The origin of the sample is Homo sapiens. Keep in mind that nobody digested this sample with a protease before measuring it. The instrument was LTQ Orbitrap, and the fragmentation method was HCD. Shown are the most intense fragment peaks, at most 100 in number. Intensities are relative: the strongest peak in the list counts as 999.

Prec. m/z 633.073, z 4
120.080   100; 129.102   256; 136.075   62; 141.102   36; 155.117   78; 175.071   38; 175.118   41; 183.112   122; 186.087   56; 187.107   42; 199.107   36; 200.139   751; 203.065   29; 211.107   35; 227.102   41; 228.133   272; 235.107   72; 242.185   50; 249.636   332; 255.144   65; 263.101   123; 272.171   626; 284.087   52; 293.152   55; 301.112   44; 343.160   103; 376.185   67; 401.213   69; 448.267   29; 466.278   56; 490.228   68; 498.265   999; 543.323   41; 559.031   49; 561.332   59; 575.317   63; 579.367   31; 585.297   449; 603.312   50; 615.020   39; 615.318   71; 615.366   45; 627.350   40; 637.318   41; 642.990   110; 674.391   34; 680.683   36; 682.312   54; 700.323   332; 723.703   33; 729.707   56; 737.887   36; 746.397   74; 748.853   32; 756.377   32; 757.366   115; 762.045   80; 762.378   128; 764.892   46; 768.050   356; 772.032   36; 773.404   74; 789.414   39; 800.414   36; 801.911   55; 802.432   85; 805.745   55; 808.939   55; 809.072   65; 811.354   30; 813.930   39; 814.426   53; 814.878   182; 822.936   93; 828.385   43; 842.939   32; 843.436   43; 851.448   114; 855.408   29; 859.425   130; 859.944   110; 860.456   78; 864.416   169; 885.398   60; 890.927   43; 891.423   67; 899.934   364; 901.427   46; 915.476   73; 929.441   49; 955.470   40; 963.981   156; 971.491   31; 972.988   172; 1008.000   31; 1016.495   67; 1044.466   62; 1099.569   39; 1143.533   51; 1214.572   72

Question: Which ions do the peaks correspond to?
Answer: y1 at 175.12 | y2 at 272.17 | y3 at 401.21 | y4 at 498.27 | y4++ at 249.64 | y5 at 585.30 | y5++ at 293.15 | y6 at 700.32 | y7 at 828.39 | y8 at 885.40 | y14++ at 757.37 | y15++ at 814.88 | y16++ at 864.42 | y17++ at 899.93 | y18++ at 963.98 | y18+++ at 642.99 | y19+++ at 680.68 | y20+++ at 729.71 | y21+++ at 768.05 | y22+++ at 805.75 | b2 at 228.13 | b3 at 343.16 | b4 at 490.23 | b5 at 603.31 | b14++ at 773.40 | b15++ at 822.94 | b16++ at 851.45 | b17++ at 915.48 | b18++ at 972.99 | b19++ at 1016.50 | y2-NH3 at 255.14 | y6-H2O at 682.31 | y7-NH3 at 811.35 | y14-NH3++ at 748.85 | y16-H2O++ at 855.41 | y17-H2O++ at 890.93 | y17-NH3++ at 891.42 | y18-NH3++ at 955.47 | b2-NH3 at 211.11 | b10-H2O at 1099.57 | b14-NH3++ at 764.89 | b15-H2O++ at 813.93 | b15-NH3++ at 814.43 | b16-NH3++ at 842.94 | b19-NH3++ at 1008.00 | a2 at 200.14 | a5 at 575.32 | DS-CO internal at 175.07 | GQ internal at 186.09 | SV internal at 187.11 | PE-CO internal at 199.11 | DS internal at 203.07 | PE internal at 227.10 | DF-CO internal at 235.11 | LK internal at 242.19 | DF internal at 263.10 | GQD internal at 301.11 | LDF internal at 376.19 | imm. F at 120.08 | b16-NH3++ M+1 at 843.44

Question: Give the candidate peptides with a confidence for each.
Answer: NLDFLKAVDTNRASVGQDSPEPR (0.99)

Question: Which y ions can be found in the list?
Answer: y1, y2, y3, y4, y5, y6, y7, y8, y14, y15, y16, y17, y18, y19, y20, y21 and y22.

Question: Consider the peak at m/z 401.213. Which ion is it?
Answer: The ion y3 gives the peak at m/z 401.213; it corresponds to the last 3 residues (EPR), charge 1+.

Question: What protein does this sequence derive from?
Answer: Plexin domain-containing protein 2 (PLXDC2, Q6UX71), residues 68 to 90.